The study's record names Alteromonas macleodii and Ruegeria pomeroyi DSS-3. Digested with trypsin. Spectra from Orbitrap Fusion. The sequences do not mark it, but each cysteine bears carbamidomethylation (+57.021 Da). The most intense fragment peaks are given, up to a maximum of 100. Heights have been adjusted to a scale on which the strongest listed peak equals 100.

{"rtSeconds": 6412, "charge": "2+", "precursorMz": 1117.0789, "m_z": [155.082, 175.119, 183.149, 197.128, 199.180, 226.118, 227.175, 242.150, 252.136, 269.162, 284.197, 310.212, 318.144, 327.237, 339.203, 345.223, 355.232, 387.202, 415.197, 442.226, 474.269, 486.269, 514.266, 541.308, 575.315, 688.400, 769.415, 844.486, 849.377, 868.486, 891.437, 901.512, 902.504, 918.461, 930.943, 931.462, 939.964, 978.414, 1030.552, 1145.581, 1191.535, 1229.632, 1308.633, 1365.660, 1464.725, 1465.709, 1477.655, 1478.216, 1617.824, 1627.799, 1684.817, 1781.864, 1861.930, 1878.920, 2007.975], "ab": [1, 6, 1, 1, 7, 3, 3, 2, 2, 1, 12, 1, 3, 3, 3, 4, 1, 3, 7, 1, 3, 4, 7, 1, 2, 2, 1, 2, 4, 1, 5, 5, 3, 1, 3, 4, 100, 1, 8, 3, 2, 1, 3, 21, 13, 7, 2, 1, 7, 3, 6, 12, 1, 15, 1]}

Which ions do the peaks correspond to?
y1+ 175.119
y3+ 345.223
y4+ 474.269
y5+ 575.315
y6+ 688.400
y8+ 844.486
y9+ 901.512
y10+ 1030.552
y11+ 1145.581
y12+ 1308.633
y13+ 1365.660
y14+ 1464.725
y15+ 1627.799
y16+ 1684.817
y17+ 1781.864
y17++ 891.437
y18+ 1878.920
y18++ 939.964
b2+ 227.175
b3+ 284.197
b4+ 355.232
b8+ 769.415
b9+ 868.486
a2+ 199.180
a4+ 327.237
internal PG 155.082
internal GAP 226.118
internal IGA 242.150
internal PPG 252.136
internal PGY 318.144
internal IGAP 339.203
internal PPGY 415.197
internal PPGYV 514.266

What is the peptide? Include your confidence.
LIGAPPGYVGYDEGGVLTEAVR
Match probability: 0.99

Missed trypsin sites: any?
Missed cleavages: none.